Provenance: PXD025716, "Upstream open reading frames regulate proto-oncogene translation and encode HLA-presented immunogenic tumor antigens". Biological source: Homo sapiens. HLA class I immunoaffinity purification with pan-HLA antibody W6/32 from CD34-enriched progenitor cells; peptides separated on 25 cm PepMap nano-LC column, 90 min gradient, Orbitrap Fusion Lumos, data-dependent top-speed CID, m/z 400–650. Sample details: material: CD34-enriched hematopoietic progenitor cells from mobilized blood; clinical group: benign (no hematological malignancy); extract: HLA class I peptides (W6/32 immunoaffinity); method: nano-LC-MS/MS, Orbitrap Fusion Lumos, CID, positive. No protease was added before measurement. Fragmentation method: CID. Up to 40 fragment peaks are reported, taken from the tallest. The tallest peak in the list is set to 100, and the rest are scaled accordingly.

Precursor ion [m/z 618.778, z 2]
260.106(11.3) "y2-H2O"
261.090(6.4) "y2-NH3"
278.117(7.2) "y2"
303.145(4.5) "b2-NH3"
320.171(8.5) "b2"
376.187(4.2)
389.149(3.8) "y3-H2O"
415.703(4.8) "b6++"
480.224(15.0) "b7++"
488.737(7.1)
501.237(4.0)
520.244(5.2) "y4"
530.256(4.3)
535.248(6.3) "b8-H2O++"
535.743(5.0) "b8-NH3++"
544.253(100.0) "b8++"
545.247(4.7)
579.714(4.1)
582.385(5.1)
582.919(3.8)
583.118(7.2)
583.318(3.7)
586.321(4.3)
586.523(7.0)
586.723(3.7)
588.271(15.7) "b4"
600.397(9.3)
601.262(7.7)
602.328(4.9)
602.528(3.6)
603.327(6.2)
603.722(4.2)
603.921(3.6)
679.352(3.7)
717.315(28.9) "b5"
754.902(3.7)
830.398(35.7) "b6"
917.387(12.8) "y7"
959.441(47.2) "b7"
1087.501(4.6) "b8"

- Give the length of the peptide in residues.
  The peptide has 9 residues.

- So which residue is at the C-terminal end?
  M (methionine).

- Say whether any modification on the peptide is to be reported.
  No, there is none to report.

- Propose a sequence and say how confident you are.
  YRHMELEQM
Confidence in the match: 99%

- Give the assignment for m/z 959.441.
  m/z 959.441 represents b7, namely the first 7 residues (YRHMELE), charge 1+.